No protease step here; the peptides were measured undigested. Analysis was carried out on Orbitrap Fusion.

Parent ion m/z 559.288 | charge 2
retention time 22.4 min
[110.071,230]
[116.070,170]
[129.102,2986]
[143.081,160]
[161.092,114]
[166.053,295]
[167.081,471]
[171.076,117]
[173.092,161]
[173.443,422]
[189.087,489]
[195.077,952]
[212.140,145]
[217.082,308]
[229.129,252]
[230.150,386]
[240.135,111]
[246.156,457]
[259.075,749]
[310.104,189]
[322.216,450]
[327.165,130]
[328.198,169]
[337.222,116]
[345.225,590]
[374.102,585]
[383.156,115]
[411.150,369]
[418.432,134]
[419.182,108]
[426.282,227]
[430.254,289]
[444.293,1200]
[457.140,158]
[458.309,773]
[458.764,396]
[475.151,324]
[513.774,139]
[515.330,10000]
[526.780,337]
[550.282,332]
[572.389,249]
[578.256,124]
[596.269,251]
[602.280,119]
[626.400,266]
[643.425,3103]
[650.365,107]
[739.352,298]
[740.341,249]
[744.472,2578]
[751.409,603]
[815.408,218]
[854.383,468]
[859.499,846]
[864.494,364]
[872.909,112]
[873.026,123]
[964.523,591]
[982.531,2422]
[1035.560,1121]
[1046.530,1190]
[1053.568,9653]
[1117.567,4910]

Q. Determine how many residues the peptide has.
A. It has 10 residues.

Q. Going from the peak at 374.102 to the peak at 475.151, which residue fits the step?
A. The gap is 101.049, which matches threonine (T), residue mass 101.048.

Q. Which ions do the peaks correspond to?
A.
- 246.156: y2 +RA
- 345.225: y3 +V
- 458.309: y4 +L
- 515.330: y5 +G
- 643.425: y6 +K
- 322.216: y6(2+)
- 744.472: y7 +T
- 859.499: y8 +D
- 430.254: y8(2+)
- 259.075: b2 +(pyro)-QM(ox)
- 374.102: b3 +D
- 475.151: b4 +T
- 229.129: y2-NH3
- 328.198: y3-NH3
- 626.400: y6-NH3
- 195.077: b2-CH4SO
- 310.104: b3-CH4SO
- 411.150: b4-CH4SO
- 457.140: b4-H2O
- 596.269: b6-CH4SO
- 964.523: b9-CH4SO
- 550.282: p-H2O(2+)
- 1117.567: p
- 426.282: internal-GLVR

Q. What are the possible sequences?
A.
- (pyro)-QM(ox)DTKGLVRA (0.99)

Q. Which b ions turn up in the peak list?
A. b2, b3 and b4.

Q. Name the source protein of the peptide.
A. SEC14-like protein 1 (SEC14L1, Q92503), residues 348 to 357.

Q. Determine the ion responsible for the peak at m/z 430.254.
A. The peak at m/z 430.254 is the ion y8(2+), which here means the last 8 residues (DTKGLVRA), charge 2+.